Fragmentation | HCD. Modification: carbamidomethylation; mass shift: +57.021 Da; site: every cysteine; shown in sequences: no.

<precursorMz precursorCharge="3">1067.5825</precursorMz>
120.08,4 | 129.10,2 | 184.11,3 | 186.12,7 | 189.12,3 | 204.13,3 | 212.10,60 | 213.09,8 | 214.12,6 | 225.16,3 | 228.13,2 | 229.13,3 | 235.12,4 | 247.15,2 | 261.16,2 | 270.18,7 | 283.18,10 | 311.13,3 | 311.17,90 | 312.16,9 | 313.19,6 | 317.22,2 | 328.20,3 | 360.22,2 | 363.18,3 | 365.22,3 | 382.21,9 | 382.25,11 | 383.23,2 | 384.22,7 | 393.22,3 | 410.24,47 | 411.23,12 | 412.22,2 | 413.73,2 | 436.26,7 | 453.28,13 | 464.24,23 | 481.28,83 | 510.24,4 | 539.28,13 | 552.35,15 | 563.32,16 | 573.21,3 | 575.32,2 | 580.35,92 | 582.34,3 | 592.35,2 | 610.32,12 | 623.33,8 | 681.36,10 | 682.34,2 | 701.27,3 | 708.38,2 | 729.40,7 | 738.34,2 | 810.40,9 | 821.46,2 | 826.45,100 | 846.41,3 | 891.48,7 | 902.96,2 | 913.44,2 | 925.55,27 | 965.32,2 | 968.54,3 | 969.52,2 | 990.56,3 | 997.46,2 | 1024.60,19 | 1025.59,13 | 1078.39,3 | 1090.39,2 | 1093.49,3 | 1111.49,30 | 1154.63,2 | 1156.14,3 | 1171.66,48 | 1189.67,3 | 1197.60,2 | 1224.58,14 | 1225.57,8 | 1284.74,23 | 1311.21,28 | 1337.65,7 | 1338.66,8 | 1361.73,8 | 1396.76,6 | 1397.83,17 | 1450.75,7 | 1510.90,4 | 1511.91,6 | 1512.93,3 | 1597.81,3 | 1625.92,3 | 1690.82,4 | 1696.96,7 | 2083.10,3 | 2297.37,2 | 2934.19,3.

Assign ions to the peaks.
| m/z | ion |
|---|---|
| 826.45 | y7+ |
| 580.35 | b6+ |
| 311.17 | b3+ |
| 481.28 | b5+ |
| 212.10 | b2+ |
| 1171.66 | y10+ |
| 410.24 | b4+ |
| 1311.21 | y24++ |
| 464.24 | b5-NH3+ |
| 1284.74 | y11+ |
| 1024.60 | y9+ |
| 1397.83 | y12+ |
| 563.32 | b6-NH3+ |
| 552.35 | a6+ |
| 453.28 | a5+ |
| 539.28 | int PDVVQ |
| 610.32 | int PDVVQA |
| 382.25 | a4+ |
| 283.18 | a3+ |
| 312.16 | int VPD |
| 623.33 | int PHQFI |
| 213.09 | int PD |
| 384.22 | int NVVA |
| 1696.96 | y15+ |
| 891.48 | b9+ |
| 270.18 | int VVA |
| 729.40 | y6+ |
| 186.12 | y2-H2O+ |
| 214.12 | int NV |
| 1511.91 | y13+ isotope |
| 313.19 | int NVV |
| 235.12 | int PH |
| 510.24 | int PHQF |
| 1510.90 | y13+ |
| 120.08 | immonium F |
| 1690.82 | b17+ |
| 184.11 | a2+ |
| 1625.92 | y14+ |
| 990.56 | b10+ |
| 204.13 | y2+ |
| 2083.10 | y19+ |
| 1189.67 | b12+ |
| 393.22 | b4-NH3+ |
| 363.18 | int PHQ |
| 317.22 | y3+ |
| 592.35 | y5+ |
| 413.73 | y7++ |
| 261.16 | int IF |
| 129.10 | y1-H2O+ |
| 360.22 | int IFV |
| 228.13 | int VQ |
| 1154.63 | y10-NH3+ |
| 247.15 | int FV |
| 575.32 | y5-NH3+ |

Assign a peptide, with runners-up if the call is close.
PNVVAVPDVVQAAEDADILIFVVPHQFIGK
Posterior probability: 0.99